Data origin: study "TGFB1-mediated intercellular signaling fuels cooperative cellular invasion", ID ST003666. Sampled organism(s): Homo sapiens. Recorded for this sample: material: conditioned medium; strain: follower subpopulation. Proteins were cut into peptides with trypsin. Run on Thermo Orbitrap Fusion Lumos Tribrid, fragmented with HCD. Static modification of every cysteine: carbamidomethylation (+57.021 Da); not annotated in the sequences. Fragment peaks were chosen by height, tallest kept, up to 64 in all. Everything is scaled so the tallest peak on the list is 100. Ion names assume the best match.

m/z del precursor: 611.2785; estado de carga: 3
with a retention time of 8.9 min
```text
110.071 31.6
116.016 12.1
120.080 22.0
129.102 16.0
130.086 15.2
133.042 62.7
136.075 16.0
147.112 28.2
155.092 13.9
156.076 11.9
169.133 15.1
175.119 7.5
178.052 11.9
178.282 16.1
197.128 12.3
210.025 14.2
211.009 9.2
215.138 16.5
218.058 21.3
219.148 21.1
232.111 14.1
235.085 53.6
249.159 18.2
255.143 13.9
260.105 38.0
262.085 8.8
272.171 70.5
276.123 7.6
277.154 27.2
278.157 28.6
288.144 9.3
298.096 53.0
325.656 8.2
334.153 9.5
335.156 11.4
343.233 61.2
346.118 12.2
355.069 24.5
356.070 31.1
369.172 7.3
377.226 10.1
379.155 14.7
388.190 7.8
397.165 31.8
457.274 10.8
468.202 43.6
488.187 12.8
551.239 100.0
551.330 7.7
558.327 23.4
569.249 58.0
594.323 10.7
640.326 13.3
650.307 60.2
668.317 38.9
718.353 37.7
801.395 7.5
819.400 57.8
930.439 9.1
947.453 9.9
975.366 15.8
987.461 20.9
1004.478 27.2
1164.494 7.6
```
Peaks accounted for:
b5-H2O 551.24
immonium C(cam) 133.04
y3 343.23
b6-H2O 650.31
b5 569.25
y7 819.40
b2 298.10
b4 468.20
b6 668.32
internal CV 260.11
y6 718.35
b3 397.17
immonium H 110.07
y1 147.11
y9 1004.48
y5 558.33
internal CG 218.06
y9-NH3 987.46
y1-H2O 129.10
y1-NH3 130.09
internal PV-CO 169.13
b3-H2O 379.16
internal CV-CO 232.11
a6 640.33
internal PV 197.13
internal CGQ 346.12
y4 457.27
y8 947.45
y8-NH3 930.44
internal TC 262.09
b6-H2O²⁺ 325.66
b5-H2O²⁺ 276.12
y7-H2O 801.40
a3 369.17
Rank 1: HCVATVCGQTCTNPVK (prob. 0.99)
PTMs: only the fixed ones
Precursor mass error: -2.1 ppm
Explained intensity: 64%
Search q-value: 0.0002
Source protein: Cysteine-rich motor neuron 1 protein (CRIM1, Q9NZV1)
Protein positions: 432-447
Organism: Homo sapiens
Neutral mass: 1830.814 Da
Order not shown by the fragments: H1-C2, P14-V15